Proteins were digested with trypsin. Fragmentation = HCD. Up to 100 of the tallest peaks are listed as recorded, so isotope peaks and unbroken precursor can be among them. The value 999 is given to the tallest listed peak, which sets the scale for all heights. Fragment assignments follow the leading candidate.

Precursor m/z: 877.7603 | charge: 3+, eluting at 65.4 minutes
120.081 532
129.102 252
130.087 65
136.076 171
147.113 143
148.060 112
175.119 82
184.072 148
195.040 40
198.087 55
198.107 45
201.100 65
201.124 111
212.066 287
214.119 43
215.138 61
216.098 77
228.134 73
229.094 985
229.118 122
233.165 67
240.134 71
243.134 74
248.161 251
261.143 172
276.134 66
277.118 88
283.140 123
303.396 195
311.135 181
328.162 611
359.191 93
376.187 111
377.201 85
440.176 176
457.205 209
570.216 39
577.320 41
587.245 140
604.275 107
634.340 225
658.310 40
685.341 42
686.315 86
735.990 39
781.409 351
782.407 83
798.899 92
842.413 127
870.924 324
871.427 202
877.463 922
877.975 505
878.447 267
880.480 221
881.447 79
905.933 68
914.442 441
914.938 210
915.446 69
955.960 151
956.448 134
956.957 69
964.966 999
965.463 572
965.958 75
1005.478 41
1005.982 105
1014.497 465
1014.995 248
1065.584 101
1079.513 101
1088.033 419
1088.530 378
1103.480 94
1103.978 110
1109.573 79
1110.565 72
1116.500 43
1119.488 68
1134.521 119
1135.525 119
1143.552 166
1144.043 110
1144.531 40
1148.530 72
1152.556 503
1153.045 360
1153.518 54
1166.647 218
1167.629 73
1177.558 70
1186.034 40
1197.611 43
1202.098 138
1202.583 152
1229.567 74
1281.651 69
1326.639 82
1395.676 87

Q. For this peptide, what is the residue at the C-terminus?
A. Lysine (K).

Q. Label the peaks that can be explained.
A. 147.113 = y1 +K | 248.161 = y2 +T | 377.201 = y3 +E | 577.320 = y5 +SL | 634.340 = y6 +G | 781.409 = y7 +F | 880.480 = y8 +V | 1166.647 = y11 +TGK | 798.899 = y15++ | 842.413 = y16++ +S | 870.924 = y17++ +G | 914.442 = y18++ +S | 964.966 = y19++ +T | 1014.497 = y20++ +V | 1088.033 = y21++ +F | 1152.556 = y22++ +E | 1202.098 = y23++ +V | 229.094 = b2 +NN | 328.162 = b3 +V | 457.205 = b4 +E | 604.275 = b5 +F | 129.102 = y1-H2O | 130.087 = y1-NH3 | 359.191 = y3-H2O | 905.933 = y18-NH3++ | 955.960 = y19-H2O++ | 956.448 = y19-NH3++ | 1005.982 = y20-NH3++ | 1079.513 = y21-NH3++ | 1143.552 = y22-H2O++ | 212.066 = b2-NH3 | 311.135 = b3-NH3 | 440.176 = b4-NH3 | 587.245 = b5-NH3 | 686.315 = b6-NH3 | 201.100 = a2 | 201.124 = internal VT | 214.119 = internal NV | 215.138 = internal LE-CO | 229.118 = internal VE | 243.134 = internal LE | 277.118 = internal EF | 376.187 = internal VEF | 120.081 = imm F | 782.407 = y7 M+1 | 871.427 = y17++ M+1 | 914.938 = y18++ M+1 | 915.446 = y18++ M+2 | 956.957 = y19-NH3++ M+1 | 965.463 = y19++ M+1 | 965.958 = y19++ M+2 | 1014.995 = y20++ M+1 | 1088.530 = y21++ M+1

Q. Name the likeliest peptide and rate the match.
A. NNVEFVTSGSSNNDTGKVFGSLETK (prob. 99%)

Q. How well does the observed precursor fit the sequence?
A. Referenced to the computed m/z of 877.7559, the error is +5.0 ppm.